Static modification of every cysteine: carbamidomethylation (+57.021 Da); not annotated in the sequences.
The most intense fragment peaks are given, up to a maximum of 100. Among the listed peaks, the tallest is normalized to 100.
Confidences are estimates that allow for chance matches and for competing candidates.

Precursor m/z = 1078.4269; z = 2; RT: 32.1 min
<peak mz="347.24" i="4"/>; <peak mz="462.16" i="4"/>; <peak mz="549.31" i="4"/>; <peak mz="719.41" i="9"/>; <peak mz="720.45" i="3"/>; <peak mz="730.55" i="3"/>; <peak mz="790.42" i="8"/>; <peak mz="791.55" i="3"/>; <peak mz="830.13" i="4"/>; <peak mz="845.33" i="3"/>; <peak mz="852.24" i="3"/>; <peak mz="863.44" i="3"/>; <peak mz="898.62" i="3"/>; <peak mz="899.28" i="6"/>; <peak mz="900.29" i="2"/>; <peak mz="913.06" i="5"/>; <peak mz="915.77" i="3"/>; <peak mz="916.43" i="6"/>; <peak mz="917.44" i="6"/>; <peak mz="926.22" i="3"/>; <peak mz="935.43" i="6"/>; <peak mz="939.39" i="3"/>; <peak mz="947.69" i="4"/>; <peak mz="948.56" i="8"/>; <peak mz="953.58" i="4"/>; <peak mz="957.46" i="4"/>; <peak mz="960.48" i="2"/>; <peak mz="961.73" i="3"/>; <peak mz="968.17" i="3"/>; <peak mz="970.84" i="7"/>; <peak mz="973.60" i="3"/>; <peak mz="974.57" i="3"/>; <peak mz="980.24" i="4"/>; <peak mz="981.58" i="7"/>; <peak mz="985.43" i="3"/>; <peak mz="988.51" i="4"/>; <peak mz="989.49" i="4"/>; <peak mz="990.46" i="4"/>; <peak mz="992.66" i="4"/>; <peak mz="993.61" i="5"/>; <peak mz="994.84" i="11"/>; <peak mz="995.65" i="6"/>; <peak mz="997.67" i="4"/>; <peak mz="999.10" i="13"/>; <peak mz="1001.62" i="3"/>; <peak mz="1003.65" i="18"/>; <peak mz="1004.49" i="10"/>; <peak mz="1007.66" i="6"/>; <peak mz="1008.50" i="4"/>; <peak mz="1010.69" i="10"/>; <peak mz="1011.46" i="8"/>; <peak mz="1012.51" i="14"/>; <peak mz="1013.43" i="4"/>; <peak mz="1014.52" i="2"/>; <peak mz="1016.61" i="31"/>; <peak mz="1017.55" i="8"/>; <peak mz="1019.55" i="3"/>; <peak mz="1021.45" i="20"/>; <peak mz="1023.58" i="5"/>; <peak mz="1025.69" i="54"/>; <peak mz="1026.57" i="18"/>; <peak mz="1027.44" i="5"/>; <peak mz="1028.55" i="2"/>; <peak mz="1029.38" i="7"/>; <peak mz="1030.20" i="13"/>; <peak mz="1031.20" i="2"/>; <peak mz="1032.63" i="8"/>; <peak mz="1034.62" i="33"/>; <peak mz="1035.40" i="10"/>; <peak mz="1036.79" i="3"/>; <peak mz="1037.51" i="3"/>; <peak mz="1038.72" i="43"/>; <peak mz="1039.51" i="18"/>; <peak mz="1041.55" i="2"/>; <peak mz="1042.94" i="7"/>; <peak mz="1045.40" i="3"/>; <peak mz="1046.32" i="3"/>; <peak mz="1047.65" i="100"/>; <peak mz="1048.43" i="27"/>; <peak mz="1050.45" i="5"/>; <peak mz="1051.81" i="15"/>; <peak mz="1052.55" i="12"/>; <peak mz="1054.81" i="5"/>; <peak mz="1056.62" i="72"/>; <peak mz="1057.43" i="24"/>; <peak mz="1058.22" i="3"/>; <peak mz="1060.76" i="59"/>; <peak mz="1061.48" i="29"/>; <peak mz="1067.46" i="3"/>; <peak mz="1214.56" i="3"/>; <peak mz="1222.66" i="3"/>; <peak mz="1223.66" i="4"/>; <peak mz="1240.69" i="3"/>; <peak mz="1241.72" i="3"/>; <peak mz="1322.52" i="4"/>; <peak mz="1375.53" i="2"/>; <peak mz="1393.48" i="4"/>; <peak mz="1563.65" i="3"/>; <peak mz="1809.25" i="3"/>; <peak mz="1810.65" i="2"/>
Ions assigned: 347.24 -> y3, 462.16 -> y4, 549.31 -> y5, 719.41 -> y7, 790.42 -> y8, 791.55 -> y8 isotope, 916.43 -> b8, 935.43 -> y9-H2O, 953.58 -> y9, 1010.69 -> y10, 1045.40 -> b9, 1222.66 -> y12-H2O, 1240.69 -> y12, 1241.72 -> y12 isotope
Putative IDs:
  DGAPLMYDETGYAGLSDTAR + an iron(III) ion in place of three protons (+52.911 Da) (site open)	40%

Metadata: Sample species: Mycobacterium tuberculosis variant bovis BCG. The proteomes of membrane vesicles (extracellular vesicles) from Mycobacterium bovis BCG were compared between two culture conditions: static culture in Sauton's medium, used for vaccine production, and planktonic culture in Mueller-Hinton II broth. Two samples came from each condition. Sample conditions: strain: BCG; material: membrane vesicles; extract: SDS-PAGE in-gel tryptic digest. The digest was prepared with trypsin. MS instrument: LTQ Orbitrap Velos Pro. Fragment tolerance: 0.5 m/z.